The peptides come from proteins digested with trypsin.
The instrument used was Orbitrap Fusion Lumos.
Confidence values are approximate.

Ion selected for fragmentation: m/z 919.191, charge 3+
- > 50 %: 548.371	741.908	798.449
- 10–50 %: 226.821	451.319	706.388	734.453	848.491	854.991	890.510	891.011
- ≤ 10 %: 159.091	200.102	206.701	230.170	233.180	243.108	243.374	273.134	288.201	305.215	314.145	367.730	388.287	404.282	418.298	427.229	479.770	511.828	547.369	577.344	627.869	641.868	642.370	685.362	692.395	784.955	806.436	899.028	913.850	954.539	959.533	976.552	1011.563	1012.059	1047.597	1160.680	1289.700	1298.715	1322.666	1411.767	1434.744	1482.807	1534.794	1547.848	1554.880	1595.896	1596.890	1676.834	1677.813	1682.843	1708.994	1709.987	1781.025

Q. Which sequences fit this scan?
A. (+304.21)-VK(+304.21)GEMEEALIAQNWPK(+304.21)
Chance of being right: 0.99

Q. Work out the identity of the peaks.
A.
- Imm-W, 159.091
- internal-AQ, 200.102
- internal-QN, 243.108
- tag ion, 305.215
- internal-AQN, 314.145
- y3^2, 367.730
- b1, 404.282
- internal-IAQN, 427.229
- y1, 451.319
- b4^2, 511.828
- y2, 548.371
- b5^2, 577.344
- b6^2, 641.868
- b6^2+i, 642.370
- b7^2, 706.388
- y3, 734.453
- b8^2, 741.908
- b9^2, 798.449
- y4, 848.491
- b10^2, 854.991
- b11^2, 890.510
- b11^2+i, 891.011
- b12^2, 954.539
- y5-NH3, 959.533
- y5, 976.552
- b13^2, 1011.563
- b13^2+i, 1012.059
- y6, 1047.597
- y7, 1160.680
- b7, 1411.767
- b8, 1482.807
- b9, 1595.896
- b9+i, 1596.890

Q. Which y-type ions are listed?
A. y1, y2, y3, y4, y5, y6 and y7.

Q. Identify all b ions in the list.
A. b1, b4, b5, b6, b7, b8, b9, b10, b11, b12 and b13.

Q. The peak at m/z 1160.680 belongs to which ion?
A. The identity of the m/z 1160.680 peak is y7: the last 7 residues (IAQNWPK), charge 1+.